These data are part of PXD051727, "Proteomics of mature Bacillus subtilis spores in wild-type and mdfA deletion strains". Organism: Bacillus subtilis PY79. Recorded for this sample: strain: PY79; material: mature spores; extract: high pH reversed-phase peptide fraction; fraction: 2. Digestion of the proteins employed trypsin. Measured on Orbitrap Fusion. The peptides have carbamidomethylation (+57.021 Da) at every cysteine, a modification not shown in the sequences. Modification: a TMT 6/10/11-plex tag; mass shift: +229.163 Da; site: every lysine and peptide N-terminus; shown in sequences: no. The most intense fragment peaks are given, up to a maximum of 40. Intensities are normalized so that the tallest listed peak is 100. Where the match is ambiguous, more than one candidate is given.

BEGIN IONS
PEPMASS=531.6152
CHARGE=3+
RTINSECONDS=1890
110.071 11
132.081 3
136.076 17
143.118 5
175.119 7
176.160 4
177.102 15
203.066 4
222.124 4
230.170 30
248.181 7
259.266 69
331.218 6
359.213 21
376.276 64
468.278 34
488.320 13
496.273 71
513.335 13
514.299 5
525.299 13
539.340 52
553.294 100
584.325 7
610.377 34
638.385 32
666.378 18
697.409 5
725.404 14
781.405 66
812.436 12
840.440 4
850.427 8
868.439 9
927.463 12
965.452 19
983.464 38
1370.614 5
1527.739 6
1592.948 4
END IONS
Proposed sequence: EHGLDSDAYK
Certainty: 99%
Monoisotopic mass: 1591.8248 Da | Mass error: -0.6 ppm | Explained intensity: 80% | Bond coverage: 9 of 9 | From protein: Asparagine--tRNA ligase (asnS, P39772) | Organism: Bacillus subtilis | Stretches of unproven order: none
Peak annotations: immonium H 110.071, immonium Y 136.076, DS internal 203.066, intact tag 230.170, a1 331.218, b1 359.213, y1 376.276, a2 468.278, b2 496.273, a3 525.299, y2 539.340, b3 553.294, y3 610.377, a4 638.385, b4 666.378, y4 725.404, b5 781.405, y5 812.436, a6 840.440, b6-H2O 850.427, b6 868.439, y6 927.463, b7-H2O 965.452, b7 983.464